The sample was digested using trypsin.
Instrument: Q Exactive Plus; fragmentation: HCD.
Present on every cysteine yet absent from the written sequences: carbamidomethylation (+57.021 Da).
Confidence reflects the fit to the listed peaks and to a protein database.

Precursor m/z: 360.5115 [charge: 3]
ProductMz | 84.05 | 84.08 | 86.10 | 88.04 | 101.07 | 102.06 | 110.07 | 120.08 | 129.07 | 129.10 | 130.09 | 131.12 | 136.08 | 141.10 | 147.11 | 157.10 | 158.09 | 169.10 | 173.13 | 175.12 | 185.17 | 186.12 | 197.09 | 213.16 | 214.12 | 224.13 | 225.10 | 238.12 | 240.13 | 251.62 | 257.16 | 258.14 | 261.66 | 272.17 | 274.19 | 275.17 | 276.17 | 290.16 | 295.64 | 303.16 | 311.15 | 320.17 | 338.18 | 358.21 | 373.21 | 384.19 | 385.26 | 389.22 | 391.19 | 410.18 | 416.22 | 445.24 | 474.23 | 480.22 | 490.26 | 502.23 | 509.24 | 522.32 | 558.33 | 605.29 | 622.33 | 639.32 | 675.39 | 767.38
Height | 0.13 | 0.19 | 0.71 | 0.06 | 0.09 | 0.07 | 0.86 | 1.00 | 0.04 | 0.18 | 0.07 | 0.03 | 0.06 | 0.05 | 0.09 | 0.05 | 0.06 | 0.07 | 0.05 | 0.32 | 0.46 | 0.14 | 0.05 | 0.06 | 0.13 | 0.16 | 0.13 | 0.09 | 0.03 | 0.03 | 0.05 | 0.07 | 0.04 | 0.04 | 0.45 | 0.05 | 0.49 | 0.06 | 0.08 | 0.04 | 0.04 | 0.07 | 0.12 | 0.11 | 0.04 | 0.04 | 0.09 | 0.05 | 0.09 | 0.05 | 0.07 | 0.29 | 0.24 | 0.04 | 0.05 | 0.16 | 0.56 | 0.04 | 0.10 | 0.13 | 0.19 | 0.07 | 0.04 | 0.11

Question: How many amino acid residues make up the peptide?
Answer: Length: 9 residues.

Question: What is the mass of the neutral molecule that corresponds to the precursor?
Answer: (m/z − 1.00728) × 3 = 1078.513 Da.

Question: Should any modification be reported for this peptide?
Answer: None to report.

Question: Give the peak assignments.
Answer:
  175.12 y1
  274.19 y2
  389.22 y3
  490.26 y4
  605.29 y5
  225.10 b2
  338.18 b3
  238.12 b4++
  295.64 b5++
  158.09 y1-NH3
  257.16 y2-NH3
  320.17 b3-H2O
  86.10 immonium L/I
  88.04 immonium D
  110.07 immonium H

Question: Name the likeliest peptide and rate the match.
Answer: {"HSIHDTDVR": 0.99}

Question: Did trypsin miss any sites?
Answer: No.

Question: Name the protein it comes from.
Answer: Plexin-A2 (Plxna2, P70207), residues 1727 to 1735.

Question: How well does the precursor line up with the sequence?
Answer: The m/z calculates to 360.5125, so the error is -2.7 ppm.